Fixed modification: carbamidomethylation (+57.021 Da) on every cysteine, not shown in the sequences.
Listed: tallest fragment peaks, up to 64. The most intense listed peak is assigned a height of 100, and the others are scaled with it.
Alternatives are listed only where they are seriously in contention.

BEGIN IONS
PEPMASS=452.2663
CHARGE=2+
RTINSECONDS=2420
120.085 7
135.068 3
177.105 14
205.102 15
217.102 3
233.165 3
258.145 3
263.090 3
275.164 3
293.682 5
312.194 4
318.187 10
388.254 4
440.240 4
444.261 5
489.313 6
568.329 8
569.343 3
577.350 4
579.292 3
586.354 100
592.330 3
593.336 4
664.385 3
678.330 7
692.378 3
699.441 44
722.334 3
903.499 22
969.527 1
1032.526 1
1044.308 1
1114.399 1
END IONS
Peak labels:
177.105 → a2
205.102 → b2
258.145 → y2-NH3
275.164 → y2
293.682 → y5++
312.194 → LPT internal
318.187 → b3
388.254 → y3
489.313 → y4
568.329 → y5-H2O
569.343 → y5-NH3
586.354 → y5
699.441 → y6
Proposed peptide: GFLPTLQK (confidence 0.99)
Modified residues: none; Chemical formula: C43H70N10O11; Precursor mass error: -5.0 ppm; Matched intensity: 72%; Cleavages seen: 5 of 7; Measured neutral mass: 902.518 Da; Residues the ladder does not order: G1-F2, Q7-K8

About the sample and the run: The proteins had been digested by trypsin.